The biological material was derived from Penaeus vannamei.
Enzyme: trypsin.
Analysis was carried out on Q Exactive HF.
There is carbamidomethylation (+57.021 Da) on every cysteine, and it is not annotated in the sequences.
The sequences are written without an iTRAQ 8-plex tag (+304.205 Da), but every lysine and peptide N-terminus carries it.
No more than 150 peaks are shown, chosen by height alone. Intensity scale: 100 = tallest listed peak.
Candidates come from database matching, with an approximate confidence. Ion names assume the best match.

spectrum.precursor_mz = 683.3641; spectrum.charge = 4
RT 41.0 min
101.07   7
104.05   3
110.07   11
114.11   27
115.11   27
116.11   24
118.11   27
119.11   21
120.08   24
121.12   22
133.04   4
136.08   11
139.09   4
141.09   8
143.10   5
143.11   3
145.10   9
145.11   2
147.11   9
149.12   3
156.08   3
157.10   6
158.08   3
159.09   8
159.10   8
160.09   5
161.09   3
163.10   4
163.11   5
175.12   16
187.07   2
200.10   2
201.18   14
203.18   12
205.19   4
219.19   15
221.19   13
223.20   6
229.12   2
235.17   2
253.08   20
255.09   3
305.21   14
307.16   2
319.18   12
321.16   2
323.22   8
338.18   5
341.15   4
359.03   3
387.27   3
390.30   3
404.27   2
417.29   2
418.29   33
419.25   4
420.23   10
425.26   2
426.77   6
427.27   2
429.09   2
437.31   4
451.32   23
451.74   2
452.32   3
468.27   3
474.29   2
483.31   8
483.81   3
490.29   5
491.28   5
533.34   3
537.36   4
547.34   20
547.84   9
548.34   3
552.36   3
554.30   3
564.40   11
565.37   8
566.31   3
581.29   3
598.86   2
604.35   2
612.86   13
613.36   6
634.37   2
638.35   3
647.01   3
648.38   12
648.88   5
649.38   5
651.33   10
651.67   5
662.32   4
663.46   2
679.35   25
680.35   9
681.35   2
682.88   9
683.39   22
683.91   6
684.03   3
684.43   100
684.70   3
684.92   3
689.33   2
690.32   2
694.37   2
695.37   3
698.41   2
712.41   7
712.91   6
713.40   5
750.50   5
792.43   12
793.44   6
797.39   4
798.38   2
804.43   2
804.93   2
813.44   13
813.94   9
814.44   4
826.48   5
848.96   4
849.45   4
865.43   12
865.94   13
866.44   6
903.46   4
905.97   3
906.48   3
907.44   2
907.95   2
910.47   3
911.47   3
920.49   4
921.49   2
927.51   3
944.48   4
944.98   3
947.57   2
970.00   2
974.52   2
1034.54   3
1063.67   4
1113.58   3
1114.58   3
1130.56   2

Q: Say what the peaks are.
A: 101.07: imm Q, 104.05: imm M, 114.11: reporter, 115.11: reporter, 116.11: reporter, 118.11: reporter, 119.11: reporter, 121.12: reporter, 136.08: imm Y, 175.12: y1, 321.16: y2-17, 338.18: y2, 420.23: b1, 426.77: b2^2, 427.27: b2^2 M+1, 483.31: b3^2, 483.81: b3^2 M+1, 547.34: b4^2, 547.84: b4^2 M+1, 548.34: b4^2 M+2, 604.35: b5-17^2, 612.86: b5^2, 613.36: b5^2 M+1, 648.38: b6^2, 648.88: b6^2 M+1, 649.38: b6^2 M+2, 662.32: y5-17, 679.35: y5, 680.35: y5 M+1, 681.35: y5 M+2, 712.41: b7^2, 712.91: b7^2 M+1, 792.43: y6, 793.44: y6 M+1, 804.43: b9-18^2, 804.93: b9-18^2 M+1, 813.44: b9^2, 813.94: b9^2 M+1, 814.44: b9^2 M+2, 848.96: b10^2, 849.45: b10^2 M+1, 903.46: y7-17, 905.97: b11^2, 906.48: b11^2 M+1, 920.49: y7, 921.49: y7 M+1, 970.00: b12^2, 1034.54: y8

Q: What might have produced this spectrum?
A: DKLQMAQSDANQINNLYR (very high, 99%)

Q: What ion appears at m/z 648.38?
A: Peak at m/z 648.38, assigned b6^2: the first 6 residues (DKLQMA), charge 2+.

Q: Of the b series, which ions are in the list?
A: b1, b2, b3, b4, b5, b6, b7, b9, b10, b11 and b12.